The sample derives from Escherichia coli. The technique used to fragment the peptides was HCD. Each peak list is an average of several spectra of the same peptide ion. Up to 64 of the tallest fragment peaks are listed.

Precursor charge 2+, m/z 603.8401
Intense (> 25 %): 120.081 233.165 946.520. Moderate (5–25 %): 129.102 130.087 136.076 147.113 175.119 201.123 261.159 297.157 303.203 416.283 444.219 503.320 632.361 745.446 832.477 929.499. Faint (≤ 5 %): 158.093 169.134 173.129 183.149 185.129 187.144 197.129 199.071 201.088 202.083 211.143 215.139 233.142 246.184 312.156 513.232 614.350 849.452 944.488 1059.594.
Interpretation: FINSIESIGVK [very strong]
Mods: none | Formula: C55H91N13O17 | Share of listed intensity explained: 79% | Backbone bonds with an ion: 9 of 10 | Order not shown by the fragments: F1-I2
Peak labels: 147.113 y1, 246.184 y2, 303.203 y3, 416.283 y4, 503.320 y5, 632.361 y6, 745.446 y7, 832.477 y8, 946.520 y9, 261.159 b2, 129.102 y1-H2O, 130.087 y1-NH3, 614.350 y6-H2O, 929.499 y9-NH3, 444.219 b4-H2O, 233.165 a2, 173.129 int. SI-CO, 201.123 int. SI, 202.083 int. NS, 120.081 immonium F